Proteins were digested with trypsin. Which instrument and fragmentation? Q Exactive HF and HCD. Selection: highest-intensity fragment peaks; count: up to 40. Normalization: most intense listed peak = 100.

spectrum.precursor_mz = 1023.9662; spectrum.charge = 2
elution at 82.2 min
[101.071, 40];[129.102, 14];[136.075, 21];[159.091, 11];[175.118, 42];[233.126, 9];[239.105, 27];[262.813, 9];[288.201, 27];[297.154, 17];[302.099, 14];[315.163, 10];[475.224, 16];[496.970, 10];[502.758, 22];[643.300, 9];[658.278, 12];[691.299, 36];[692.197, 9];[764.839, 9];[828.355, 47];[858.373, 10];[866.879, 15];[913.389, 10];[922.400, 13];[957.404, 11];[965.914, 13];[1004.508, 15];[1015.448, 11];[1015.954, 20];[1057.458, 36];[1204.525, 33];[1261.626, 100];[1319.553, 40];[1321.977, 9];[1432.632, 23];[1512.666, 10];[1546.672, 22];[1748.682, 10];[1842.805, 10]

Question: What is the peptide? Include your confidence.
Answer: VSQWNLDFTQHSEQGDR
Reliability: 99%

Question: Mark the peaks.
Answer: 828.355 (y7) | 175.118 (y1) | 101.071 (Q immonium) | 1319.553 (y11) | 1057.458 (y9) | 691.299 (y6) | 1204.525 (y10) | 1432.632 (y12) | 1546.672 (y13) | 1015.954 (precursor-NH3++ iso1) | 297.154 (b3-H2O) | 475.224 (y4) | 866.879 (y14++) | 965.914 (y16-NH3++) | 922.400 (y15-NH3++) | 1015.448 (precursor-NH3++) | 159.091 (W immonium) | 315.163 (b3) | 858.373 (y14-NH3++) | 1842.805 (y15-H2O) | 764.839 (y13-H2O++)

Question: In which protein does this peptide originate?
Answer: Phospho-2-dehydro-3-deoxyheptonate aldolase 2, chloroplastic (DHS2, Q00218, Arabidopsis thaliana), residues 229 to 245; it is shared, with other genes numbering 3.